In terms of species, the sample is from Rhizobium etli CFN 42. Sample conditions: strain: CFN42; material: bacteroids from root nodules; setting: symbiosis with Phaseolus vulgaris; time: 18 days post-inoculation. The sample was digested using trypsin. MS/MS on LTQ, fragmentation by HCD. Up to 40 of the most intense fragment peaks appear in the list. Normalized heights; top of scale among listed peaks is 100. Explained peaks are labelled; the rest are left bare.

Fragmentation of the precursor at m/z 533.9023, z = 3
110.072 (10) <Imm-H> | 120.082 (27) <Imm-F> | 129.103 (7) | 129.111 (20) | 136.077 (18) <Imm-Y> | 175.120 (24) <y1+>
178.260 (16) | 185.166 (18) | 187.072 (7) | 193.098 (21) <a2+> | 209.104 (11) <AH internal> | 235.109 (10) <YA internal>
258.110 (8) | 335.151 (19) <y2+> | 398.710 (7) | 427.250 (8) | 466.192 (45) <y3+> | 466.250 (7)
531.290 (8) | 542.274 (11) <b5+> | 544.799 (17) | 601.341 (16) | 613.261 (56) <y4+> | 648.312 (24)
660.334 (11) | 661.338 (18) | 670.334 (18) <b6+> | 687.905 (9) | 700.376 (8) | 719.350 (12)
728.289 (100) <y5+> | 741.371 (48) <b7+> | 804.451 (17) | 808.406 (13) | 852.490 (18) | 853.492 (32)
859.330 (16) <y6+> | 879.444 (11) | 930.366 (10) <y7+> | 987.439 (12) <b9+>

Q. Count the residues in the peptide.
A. 13 residues long.

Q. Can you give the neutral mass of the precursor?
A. Taking the proton mass 1.00728 off the m/z and then multiplying by 3 gives 1598.685 Da.

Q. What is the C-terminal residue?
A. Arginine (R).

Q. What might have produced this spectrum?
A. {"GYAHLQAMDFMC(cam)R": "near certain"}

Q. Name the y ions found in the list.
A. y1, y2, y3, y4, y5, y6 and y7.